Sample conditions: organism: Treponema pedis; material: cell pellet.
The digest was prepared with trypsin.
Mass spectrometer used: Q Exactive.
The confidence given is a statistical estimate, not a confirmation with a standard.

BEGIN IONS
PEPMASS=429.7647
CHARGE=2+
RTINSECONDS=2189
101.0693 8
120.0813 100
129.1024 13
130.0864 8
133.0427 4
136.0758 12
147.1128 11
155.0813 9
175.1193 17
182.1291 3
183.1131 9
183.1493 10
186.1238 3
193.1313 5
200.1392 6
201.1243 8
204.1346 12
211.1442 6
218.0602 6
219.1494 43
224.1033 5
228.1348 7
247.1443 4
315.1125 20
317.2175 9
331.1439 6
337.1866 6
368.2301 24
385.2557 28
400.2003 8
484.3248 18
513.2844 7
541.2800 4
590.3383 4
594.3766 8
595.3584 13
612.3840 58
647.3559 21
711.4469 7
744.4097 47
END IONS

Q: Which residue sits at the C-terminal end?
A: It is arginine (R).

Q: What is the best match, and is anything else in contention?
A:
#1 FVQVPIR	99%

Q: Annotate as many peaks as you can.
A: 120.0813 -> immonium F, 175.1193 -> y1, 183.1493 -> internal-PI-CO, 200.1392 -> internal-VQ-CO, 211.1442 -> internal-PI, 219.1494 -> a2, 228.1348 -> internal-VQ, 247.1443 -> b2, 368.2301 -> y3-NH3, 385.2557 -> y3, 484.3248 -> y4, 595.3584 -> y5-NH3, 612.3840 -> y5, 711.4469 -> y6

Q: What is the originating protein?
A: UPF0340 protein TPE_2098 (TPE_2098, S5ZPP3, Treponema pedis), residues 151 to 157.